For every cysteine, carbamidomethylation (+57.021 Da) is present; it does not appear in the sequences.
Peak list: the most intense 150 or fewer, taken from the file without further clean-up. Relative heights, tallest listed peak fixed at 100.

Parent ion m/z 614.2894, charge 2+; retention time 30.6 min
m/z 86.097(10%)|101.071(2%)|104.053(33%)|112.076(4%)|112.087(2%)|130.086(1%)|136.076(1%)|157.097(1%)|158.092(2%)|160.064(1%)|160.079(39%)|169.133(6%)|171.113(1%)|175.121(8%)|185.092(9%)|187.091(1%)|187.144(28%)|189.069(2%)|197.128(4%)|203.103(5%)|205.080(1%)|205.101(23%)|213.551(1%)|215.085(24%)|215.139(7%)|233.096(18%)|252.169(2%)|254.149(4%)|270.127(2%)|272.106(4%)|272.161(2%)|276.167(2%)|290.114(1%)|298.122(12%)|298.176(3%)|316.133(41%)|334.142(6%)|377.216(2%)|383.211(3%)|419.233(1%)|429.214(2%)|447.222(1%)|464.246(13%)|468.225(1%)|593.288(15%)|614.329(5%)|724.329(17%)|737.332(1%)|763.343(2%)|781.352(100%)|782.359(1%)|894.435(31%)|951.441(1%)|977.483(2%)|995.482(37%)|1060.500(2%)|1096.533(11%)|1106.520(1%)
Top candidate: MTTLGMESTTR
Reliability: high, 99%
Calculated mass: 1226.5635 Da | Mass error: +0.6 ppm | Bond coverage: 10 of 10 | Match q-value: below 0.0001 | Order not fixed by the main ion series: none
Fragment annotation: 175.12 -> y1; 276.17 -> y2; 377.22 -> y3; 464.25 -> y4; 593.29 -> y5; 724.33 -> y6; 781.35 -> y7; 894.44 -> y8; 995.48 -> y9; 1096.53 -> y10; 233.10 -> b2; 334.14 -> b3; 158.09 -> y1-NH3; 763.34 -> y7-H2O; 215.09 -> b2-H2O; 316.13 -> b3-H2O; 429.21 -> b4-H2O; 205.10 -> a2; 171.11 -> int LG; 185.09 -> int TT-H2O; 187.14 -> int TL-CO; 189.07 -> int GM; 197.13 -> int TL-H2O; 203.10 -> int TT; 215.14 -> int TL; 254.15 -> int TLG-H2O; 272.16 -> int TLG; 86.10 -> imm L/I; 104.05 -> imm M; 112.09 -> imm R-NH3; 782.36 -> y7 iso1

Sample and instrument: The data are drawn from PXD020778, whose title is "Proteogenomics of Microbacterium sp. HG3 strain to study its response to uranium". The sample was taken from Microbacterium sp. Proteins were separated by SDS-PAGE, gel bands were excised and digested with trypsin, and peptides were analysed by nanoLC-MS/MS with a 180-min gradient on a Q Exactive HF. The sample was digested using trypsin. Note that the instrument was Q Exactive HF.